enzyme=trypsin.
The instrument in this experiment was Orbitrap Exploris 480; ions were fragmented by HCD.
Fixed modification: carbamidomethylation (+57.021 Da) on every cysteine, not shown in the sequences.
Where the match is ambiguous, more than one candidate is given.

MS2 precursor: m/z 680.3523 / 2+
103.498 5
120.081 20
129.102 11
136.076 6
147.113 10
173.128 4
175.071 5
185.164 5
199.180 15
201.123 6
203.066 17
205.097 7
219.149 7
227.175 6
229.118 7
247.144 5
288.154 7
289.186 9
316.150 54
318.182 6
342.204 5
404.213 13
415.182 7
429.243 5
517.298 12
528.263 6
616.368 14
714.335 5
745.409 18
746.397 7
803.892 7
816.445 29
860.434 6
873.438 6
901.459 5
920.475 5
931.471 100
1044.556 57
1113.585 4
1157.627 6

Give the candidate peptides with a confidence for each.
SDIIDAEVLDAAK (prob. 99%)

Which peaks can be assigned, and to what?
129.102 y1-H2O
147.113 y1
175.071 a2
199.180 internal II-CO
201.123 y2-NH3
203.066 b2
227.175 internal II
229.118 internal DI
288.154 a3
289.186 y3
316.150 b3
342.204 internal DII
404.213 y4
415.182 internal DAEV
517.298 y5
616.368 y6
745.409 y7
816.445 y8
931.471 y9
1044.556 y10

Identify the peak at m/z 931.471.
The signal at m/z 931.471 is annotated y9: the last 9 residues (DAEVLDAAK), charge 1+.

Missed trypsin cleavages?
None were missed.

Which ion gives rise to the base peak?
Assignment for m/z 931.471: y9, i.e. the last 9 residues (DAEVLDAAK), charge 1+.